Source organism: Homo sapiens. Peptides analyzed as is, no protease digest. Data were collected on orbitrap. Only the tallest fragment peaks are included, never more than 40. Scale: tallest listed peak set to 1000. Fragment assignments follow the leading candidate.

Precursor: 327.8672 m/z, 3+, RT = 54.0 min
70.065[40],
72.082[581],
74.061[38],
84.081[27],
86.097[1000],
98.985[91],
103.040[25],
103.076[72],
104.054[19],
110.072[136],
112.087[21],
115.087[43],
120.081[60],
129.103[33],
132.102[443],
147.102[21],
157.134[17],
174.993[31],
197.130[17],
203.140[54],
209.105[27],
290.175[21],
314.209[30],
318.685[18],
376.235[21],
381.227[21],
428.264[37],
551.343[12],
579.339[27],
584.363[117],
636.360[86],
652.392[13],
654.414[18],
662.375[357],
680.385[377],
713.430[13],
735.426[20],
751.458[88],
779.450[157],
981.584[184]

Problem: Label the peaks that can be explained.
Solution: immonium V at 72.082, immonium T at 74.061, immonium L/I at 86.097, immonium H at 110.072, immonium R-NH3 at 112.087, y1 at 132.102, y2 at 203.140, b2 at 209.105, b5++ at 290.175, int(ITV) at 314.209, b7-H2O++ at 381.227, a5 at 551.343, b5 at 579.339, a6 at 652.392, b6-H2O at 662.375, b6 at 680.385, a7 at 751.458, b7 at 779.450, prec at 981.584

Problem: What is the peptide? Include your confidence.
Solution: HARTITVAL
Match probability: 99%